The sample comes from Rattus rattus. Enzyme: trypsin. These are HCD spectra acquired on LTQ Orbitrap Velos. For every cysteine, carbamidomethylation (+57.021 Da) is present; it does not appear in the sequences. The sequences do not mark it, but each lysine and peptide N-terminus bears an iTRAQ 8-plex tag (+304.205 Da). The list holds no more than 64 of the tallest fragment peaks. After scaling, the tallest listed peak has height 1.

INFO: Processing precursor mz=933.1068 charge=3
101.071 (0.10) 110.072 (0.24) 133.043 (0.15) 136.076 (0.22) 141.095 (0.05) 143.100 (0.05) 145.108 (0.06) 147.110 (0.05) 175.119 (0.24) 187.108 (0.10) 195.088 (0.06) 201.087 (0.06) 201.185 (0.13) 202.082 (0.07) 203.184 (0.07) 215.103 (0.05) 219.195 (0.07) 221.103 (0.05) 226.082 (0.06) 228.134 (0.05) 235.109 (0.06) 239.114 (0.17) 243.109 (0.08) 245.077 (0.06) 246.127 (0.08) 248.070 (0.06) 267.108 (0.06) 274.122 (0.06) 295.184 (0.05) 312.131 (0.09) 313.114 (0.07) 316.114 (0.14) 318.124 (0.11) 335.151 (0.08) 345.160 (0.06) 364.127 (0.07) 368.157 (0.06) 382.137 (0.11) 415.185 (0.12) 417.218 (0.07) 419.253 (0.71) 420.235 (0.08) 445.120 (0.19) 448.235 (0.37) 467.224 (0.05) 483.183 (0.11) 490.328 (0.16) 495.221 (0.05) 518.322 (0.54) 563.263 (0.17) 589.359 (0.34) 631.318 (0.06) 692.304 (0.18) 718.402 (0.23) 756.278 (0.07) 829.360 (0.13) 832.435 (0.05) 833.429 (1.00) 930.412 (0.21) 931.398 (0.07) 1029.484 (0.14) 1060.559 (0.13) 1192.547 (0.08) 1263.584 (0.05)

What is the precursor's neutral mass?
Applying (m/z − 1.00728) × 3 yields 2796.299 Da.

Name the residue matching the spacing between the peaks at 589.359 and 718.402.
With a residue mass of 129.043, glutamate (E) matches the gap of 129.043.

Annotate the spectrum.
y1 = 175.119 | y2 = 335.151 | y3 = 448.235 | y4 = 563.263 | y5 = 692.304 | y6 = 829.360 | y6++ = 415.185 | y7 = 930.412 | y8 = 1029.484 | y9 = 1192.547 | y10 = 1263.584 | b1 = 419.253 | b2 = 518.322 | b3 = 589.359 | b4 = 718.402 | b5 = 833.429 | b7 = 1060.559 | y2-NH3 = 318.124 | a2 = 490.328 | internal DV-CO = 187.108 | internal AE = 201.087 | internal NS = 202.082 | internal DV = 215.103 | internal TH-H2O = 221.103 | internal VQ = 228.134 | internal AY = 235.109 | internal TH = 239.114 | internal QN = 243.109 | internal ED = 245.077 | internal CL-CO = 246.127 | internal SC = 248.070 | internal HE = 267.108 | internal CL = 274.122 | internal AED = 316.114 | internal CLA = 345.160 | internal HED-H2O = 364.127 | internal THE = 368.157 | internal HED = 382.137 | internal VTHE = 467.224 | internal THED = 483.183 | internal HEDI = 495.221 | immonium Q = 101.071 | immonium H = 110.072 | immonium C(cam) = 133.043 | immonium Y = 136.076

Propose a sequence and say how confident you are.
{"NVAEDVQNSCLAYVTHEDICR": "99%"}

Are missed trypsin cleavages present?
Count: 0.

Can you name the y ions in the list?
y1, y2, y3, y4, y5, y6, y7, y8, y9 and y10.

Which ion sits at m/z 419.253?
The peak at m/z 419.253 comes from b1, that is, the first residue (N), charge 1+.